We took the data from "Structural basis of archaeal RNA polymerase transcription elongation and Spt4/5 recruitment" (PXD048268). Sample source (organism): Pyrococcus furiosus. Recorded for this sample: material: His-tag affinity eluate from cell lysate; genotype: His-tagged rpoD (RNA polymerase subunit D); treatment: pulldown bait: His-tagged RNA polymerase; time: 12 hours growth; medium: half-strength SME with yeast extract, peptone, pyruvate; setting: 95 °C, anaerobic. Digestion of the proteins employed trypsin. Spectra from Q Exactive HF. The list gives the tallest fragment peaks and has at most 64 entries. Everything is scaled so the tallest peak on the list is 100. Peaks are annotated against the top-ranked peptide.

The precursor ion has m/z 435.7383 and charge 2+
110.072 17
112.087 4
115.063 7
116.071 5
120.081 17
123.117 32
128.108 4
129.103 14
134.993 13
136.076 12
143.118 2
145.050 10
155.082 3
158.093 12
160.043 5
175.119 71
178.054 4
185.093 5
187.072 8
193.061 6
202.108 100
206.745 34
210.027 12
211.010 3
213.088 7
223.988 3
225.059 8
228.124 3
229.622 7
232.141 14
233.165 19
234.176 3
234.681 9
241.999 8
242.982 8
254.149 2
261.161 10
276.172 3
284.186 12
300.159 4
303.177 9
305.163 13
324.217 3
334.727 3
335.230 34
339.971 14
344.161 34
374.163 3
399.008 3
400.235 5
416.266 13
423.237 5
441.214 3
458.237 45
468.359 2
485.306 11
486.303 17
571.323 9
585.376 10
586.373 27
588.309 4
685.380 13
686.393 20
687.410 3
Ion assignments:
* 175.119 = y1
* 232.141 = y2
* 458.237 = y4
* 229.622 = y4^2
* 571.323 = y5
* 187.072 = b2
* 300.159 = b3
* 158.093 = y1-NH3
* 344.161 = y3-NH3
* 441.214 = y4-NH3
* 112.087 = Imm-R-NH3
Hits: {"EGIIPEGR": "strong"}
Molecular formula: C37H63N11O13
Mass error: +1.6 ppm
Intensity explained: 26%
Backbone bonds with an ion: 5 of 7
Neutral mass: 869.462 Da
Order taken from the database: E1-G2, P5-E6